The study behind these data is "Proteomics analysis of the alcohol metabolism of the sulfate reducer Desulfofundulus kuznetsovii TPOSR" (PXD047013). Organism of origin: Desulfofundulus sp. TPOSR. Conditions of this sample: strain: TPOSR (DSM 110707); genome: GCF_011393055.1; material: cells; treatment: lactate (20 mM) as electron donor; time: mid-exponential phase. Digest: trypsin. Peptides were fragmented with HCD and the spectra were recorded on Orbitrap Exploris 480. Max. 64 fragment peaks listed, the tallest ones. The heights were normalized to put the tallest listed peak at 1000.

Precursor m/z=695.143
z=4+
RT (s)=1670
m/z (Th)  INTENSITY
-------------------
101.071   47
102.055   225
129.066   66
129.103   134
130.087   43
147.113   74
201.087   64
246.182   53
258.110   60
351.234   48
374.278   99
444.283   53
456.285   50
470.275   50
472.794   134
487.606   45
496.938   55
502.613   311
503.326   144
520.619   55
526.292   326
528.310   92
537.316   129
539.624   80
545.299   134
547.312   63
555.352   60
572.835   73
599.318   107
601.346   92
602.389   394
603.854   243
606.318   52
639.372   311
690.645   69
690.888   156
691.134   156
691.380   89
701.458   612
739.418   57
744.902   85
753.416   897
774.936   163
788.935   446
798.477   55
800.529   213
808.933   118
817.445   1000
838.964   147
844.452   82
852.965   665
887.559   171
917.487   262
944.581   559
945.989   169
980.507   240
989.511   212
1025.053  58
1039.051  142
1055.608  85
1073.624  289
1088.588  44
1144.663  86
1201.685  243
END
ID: RALEEPLRQIANNAGAEGSVVVEKVK [0.99]
Intensity explained: 92%; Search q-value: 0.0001; Protein: Chaperonin GroEL (groEL, A0A1M6E6S5); Protein positions: 444-469; Neutral mass: 2776.543 Da
Peak assignments: 147.113 = y1 | 246.182 = y2 | 374.278 = y3 | 503.326 = y4 | 602.389 = y5 | 701.458 = y6 | 351.234 = y6^2 | 800.529 = y7 | 887.559 = y8 | 444.283 = y8^2 | 944.581 = y9 | 472.794 = y9^2 | 1073.624 = y10 | 537.316 = y10^2 | 1144.663 = y11 | 572.835 = y11^2 | 1201.685 = y12 | 601.346 = y12^2 | 470.275 = b4 | 599.318 = b5 | 547.312 = b9^2 | 603.854 = b10^2 | 639.372 = b11^2 | 753.416 = b13^2 | 502.613 = b13^3 | 788.935 = b14^2 | 526.292 = b14^3 | 817.445 = b15^2 | 545.299 = b15^3 | 852.965 = b16^2 | 917.487 = b17^2 | 945.989 = b18^2 | 989.511 = b19^2 | 1039.051 = b20^2 | 1088.588 = b21^2 | 129.103 = y1-H2O | 130.087 = y1-NH3 | 1055.608 = y10-H2O | 528.310 = y10-H2O^2 | 744.902 = b13-NH3^2 | 808.933 = b15-NH3^2 | 844.452 = b16-NH3^2 | 980.507 = b19-H2O^2 | 690.888 = precursor-NH3^4 | 129.066 = internal-AG | 201.087 = internal-AE | 258.110 = internal-GAE | 456.285 = internal-VVEK | 101.071 = immonium Q | 102.055 = immonium E | 691.134 = precursor-NH3^4 13C | 691.380 = precursor-NH3^4 13C2